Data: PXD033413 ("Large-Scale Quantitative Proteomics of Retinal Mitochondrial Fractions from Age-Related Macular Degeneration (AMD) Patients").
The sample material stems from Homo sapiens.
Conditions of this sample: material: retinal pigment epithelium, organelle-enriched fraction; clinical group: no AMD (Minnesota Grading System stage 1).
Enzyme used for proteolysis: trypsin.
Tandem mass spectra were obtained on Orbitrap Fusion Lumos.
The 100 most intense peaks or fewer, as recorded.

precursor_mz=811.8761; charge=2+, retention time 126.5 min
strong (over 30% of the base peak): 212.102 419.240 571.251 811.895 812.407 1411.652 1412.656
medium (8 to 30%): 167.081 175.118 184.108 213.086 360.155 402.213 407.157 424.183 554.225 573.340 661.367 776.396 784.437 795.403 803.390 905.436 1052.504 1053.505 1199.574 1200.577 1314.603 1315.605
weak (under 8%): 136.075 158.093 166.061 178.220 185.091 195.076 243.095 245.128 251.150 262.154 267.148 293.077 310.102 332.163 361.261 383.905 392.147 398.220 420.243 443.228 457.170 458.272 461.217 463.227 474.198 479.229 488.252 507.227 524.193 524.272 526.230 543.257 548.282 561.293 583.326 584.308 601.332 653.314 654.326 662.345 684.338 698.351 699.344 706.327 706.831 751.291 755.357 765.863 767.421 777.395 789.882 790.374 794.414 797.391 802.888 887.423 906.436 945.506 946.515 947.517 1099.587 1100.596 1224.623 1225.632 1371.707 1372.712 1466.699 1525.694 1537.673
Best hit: PNPDFFEDLEPFR
P(correct): 0.99
Chemical formula: C76H103N17O23; Precursor mass error: -2.2 ppm; Matched intensity: 57%; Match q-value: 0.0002
Marked peaks:
158.093	y1-NH3
175.118	y1
184.108	a2
185.091	internal PD-CO
195.076	b2-NH3
212.102	b2
213.086	internal PD
245.128	internal PF
360.155	internal PDF
392.147	internal FED
402.213	y3-NH3
407.157	b4-NH3
419.240	y3
420.243	y3+i
424.183	b4
474.198	internal NPDF
507.227	internal PDFF
543.257	a5
548.282	y4
554.225	b5-NH3
571.251	b5
661.367	y5
706.327	y11²⁺
706.831	y11²⁺+i
751.291	internal PDFFED
776.396	y6
777.395	y6+i
887.423	y7-H2O
905.436	y7
906.436	y7+i
1052.504	y8
1053.505	y8+i
1199.574	y9
1200.577	y9+i
1314.603	y10
1315.605	y10+i
1411.652	y11
1412.656	y11+i
1525.694	y12